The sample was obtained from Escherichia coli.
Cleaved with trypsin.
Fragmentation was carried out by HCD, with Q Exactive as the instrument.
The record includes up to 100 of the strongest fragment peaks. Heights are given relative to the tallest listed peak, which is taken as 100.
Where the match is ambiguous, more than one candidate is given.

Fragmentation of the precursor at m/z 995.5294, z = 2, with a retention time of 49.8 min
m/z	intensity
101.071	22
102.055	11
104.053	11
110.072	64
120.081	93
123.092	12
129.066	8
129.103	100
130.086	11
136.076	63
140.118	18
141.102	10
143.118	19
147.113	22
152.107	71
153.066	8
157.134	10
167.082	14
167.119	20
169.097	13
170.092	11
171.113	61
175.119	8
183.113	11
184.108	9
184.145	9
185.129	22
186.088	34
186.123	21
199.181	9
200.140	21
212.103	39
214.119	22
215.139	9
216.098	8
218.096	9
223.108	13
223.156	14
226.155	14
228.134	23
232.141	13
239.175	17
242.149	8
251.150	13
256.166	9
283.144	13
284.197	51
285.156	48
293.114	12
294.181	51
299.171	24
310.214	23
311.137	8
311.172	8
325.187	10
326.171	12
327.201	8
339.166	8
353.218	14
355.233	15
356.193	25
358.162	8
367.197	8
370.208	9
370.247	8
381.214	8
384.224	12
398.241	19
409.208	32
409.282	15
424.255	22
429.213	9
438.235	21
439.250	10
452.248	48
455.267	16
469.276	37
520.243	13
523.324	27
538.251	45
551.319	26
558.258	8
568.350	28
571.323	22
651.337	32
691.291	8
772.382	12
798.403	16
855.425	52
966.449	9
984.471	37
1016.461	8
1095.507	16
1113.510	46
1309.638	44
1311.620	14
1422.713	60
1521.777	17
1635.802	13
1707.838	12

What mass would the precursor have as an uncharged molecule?
1989.044 Da, i.e. (m/z − 1.00728) × 2.

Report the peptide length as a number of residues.
It contains 17 residues.

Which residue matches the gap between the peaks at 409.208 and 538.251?
The separation is 129.043, consistent with glutamate (E) at residue mass 129.043.

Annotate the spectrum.
102.055 (E immonium), 120.081 (F immonium), 129.103 (y(1)-H2O+), 130.086 (y(1)-NH3+), 143.118 (a(2)+), 147.113 (y(1)+), 157.134 (int. AI-CO), 171.113 (b(2)+), 185.129 (int. AI), 186.088 (int. AN), 186.123 (int. NV-CO), 214.119 (int. NV), 256.166 (int. AIA), 284.197 (b(3)+), 285.156 (int. ANV), 294.181 (y(2)+), 299.171 (int. IAN), 310.214 (int. LK(+68.03)), 326.171 (int. K(+68.03)E), 327.201 (int. NVL), 355.233 (b(4)+), 358.162 (int. IED), 370.208 (int. AIAN), 398.241 (int. IANV), 409.208 (y(3)+), 409.282 (int. VLK(+68.03)), 452.248 (b(5)-NH3+), 469.276 (b(5)+), 520.243 (y(4)-H2O+), 523.324 (int. NVLK(+68.03)), 538.251 (y(4)+), 551.319 (b(6)-NH3+), 568.350 (b(6)+), 651.337 (y(5)+), 798.403 (y(6)+), 855.425 (y(7)+), 966.449 (y(8)-H2O+), 984.471 (y(8)+), 1095.507 (y(9)-H2O+), 1113.510 (y(9)+), 1309.638 (y(10)+), 1422.713 (y(11)+), 1521.777 (y(12)+)

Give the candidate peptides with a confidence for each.
VAIANVLK(+68.03)EEGFIEDFK, 99%

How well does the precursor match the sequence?
Taking 995.5302 as the calculated m/z, the error equals -0.8 ppm.

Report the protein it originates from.
Small ribosomal subunit protein uS8 (rpsH, P0A7W9), residues 34 to 50.

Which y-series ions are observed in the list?
y1, y2, y3, y4, y5, y6, y7, y8, y9, y10, y11 and y12.

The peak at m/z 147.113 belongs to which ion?
m/z 147.113 is due to y(1)+, that is, the last residue (K), charge 1+.